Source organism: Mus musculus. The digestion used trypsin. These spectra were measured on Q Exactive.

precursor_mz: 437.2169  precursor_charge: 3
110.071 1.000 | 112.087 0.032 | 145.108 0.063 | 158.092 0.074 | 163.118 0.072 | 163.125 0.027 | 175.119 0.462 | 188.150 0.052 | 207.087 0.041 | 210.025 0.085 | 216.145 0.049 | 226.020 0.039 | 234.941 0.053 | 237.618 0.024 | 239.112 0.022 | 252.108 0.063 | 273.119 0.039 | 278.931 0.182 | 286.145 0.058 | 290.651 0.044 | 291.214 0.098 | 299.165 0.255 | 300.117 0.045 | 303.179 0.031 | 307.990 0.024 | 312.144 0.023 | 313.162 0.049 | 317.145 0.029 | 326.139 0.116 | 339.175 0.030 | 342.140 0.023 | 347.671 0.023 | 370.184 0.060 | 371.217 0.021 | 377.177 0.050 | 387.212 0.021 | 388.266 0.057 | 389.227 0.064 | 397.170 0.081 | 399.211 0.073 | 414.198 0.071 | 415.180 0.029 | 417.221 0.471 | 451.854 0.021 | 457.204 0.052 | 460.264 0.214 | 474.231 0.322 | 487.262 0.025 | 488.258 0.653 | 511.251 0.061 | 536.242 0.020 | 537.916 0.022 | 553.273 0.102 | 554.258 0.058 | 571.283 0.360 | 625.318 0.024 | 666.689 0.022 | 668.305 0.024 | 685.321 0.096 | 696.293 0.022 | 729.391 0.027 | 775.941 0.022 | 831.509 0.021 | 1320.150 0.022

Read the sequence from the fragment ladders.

The precursor sits at m/z 437.2169 with charge 3+, so the neutral mass is 1308.629 Da.

y series, reading in from the C-terminus, initial value water plus a proton (19.018):
y1 175.119: +156.101 = R
y3 377.177: +202.058 = possibly A + M, or D + S (order not shown)
y4 474.231: +97.054 = P
y5 571.283: +97.052 = P
y6 685.321: +114.038 = N
From the end of the y ladder to the whole peptide (MH+): 624.32 = a gap, not read here

From the N-terminus, the b series, with one proton (1.007) as its origin:
b1 216.145: +215.138 = A with the terminal +144.10
b2 303.179: +87.034 = S
b3 417.221: +114.042 = N
b4 488.258: +71.037 = A
b5 625.318: +137.060 = H

Together the steps give [iTRAQ4plex]-ASNAHNPP<202.058>R, with each open stretch written as its mass.

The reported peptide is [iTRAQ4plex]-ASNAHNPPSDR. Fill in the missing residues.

SD accounts for the 202.058 gap (calc. 202.059).
The peptide's calculated mass is 1308.629 Da.

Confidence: high
Ions assigned:
imm. H	110.071
b4	488.258
b3	417.221
y1	175.119
y5	571.283
y4	474.231
a4	460.264
y5-H2O	553.273
y6	685.321
int PPSD	397.170
y1-NH3	158.092
b3-H2O	399.211
a3	389.227
cleaved tag	145.108
int HN	252.108
b6 2+	370.184
y5 2+	286.145
y5-NH3	554.258
a1	188.150
y4-NH3	457.204
y3	377.177
b5 2+	313.162
b1	216.145
int PSD	300.117
y2-NH3	273.119
imm. R-NH3	112.087
b2	303.179
y4 2+	237.618
b5	625.318
y6-NH3	668.305